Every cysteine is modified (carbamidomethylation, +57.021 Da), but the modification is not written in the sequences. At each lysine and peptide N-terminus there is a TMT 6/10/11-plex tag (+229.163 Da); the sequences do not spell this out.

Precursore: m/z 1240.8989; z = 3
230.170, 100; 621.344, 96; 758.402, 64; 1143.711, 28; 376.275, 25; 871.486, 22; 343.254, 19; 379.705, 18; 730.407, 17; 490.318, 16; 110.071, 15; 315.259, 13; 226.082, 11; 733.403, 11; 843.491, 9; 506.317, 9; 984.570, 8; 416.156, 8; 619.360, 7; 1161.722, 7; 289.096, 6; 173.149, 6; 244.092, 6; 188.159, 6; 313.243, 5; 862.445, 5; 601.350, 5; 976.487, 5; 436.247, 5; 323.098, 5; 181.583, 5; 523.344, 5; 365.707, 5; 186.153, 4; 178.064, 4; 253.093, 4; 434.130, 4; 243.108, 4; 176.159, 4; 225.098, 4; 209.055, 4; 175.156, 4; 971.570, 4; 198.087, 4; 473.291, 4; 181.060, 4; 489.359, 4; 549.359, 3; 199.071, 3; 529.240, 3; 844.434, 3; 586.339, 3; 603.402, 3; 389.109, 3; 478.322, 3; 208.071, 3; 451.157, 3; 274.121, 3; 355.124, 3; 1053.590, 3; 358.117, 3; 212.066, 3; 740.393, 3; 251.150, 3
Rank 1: IYDHIICQSEGDNNQNENENQNENENK (fairly high)
Modifications: only the fixed ones
Formula: C145[13C]8H236N44[15N]2O60S
Error: -0.3 ppm
Bonds covered: 12 of 26
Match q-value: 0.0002
Source protein: Symplekin C-terminal domain-containing protein (PF3D7_1218200, Q8I5M6)
Protein positions: 285-311
Measured neutral mass: 3719.675 Da
Stretches of unproven order: C7-Q21
Marked peaks: 110.071 (Imm-H) | 225.098 (DH-CO internal) | 226.082 (NE-H2O internal) | 230.170 (tag ion) | 243.108 (NQ internal) | 244.092 (NE internal) | 251.150 (HI internal) | 253.093 (DH internal) | 274.121 (IC internal) | 289.096 (CQ internal) | 315.259 (a1) | 343.254 (b1) | 376.275 (y1) | 379.705 (b4(2+)) | 416.156 (YDH internal) | 436.247 (b5(2+)) | 473.291 (y2-NH3) | 478.322 (a2) | 490.318 (y2) | 506.317 (b2) | 529.240 (YDHI internal) | 601.350 (y3-H2O) | 619.360 (y3) | 621.344 (b3) | 730.407 (a4) | 733.403 (y4) | 740.393 (b4-H2O) | 758.402 (b4) | 843.491 (a5) | 844.434 (y5-H2O) | 862.445 (y5) | 871.486 (b5) | 976.487 (y6) | 984.570 (b6)

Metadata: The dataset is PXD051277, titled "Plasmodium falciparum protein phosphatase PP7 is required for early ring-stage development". Sample source (organism): Plasmodium falciparum 3D7. The study examines the role of the calcium-dependent phosphatase PP7 in asexual blood-stage Plasmodium falciparum using a rapamycin-inducible DiCre gene disruption line. Schizonts from vehicle (DMSO) and rapamycin-treated PP7-HA:loxP parasites (five replicates each) were pooled into one TMT10plex set for phosphoproteomics, so each run mixes both conditions. The sample: strain: 3D7 DiCre PP7-HA:loxP; material: schizonts (saponin-lysed parasite pellet); medium: RPMI 1640 with Albumax II in human erythrocytes; extract: SMOAC phosphopeptide enrichment, basic reversed-phase fractionation; tmt channels: vehicle (DMSO) vs rapamycin-induced PP7 disruption, 5 each; fraction: fraction 4. Proteolytic enzyme: trypsin. Precursors were fragmented using HCD; instrument: Orbitrap Eclipse.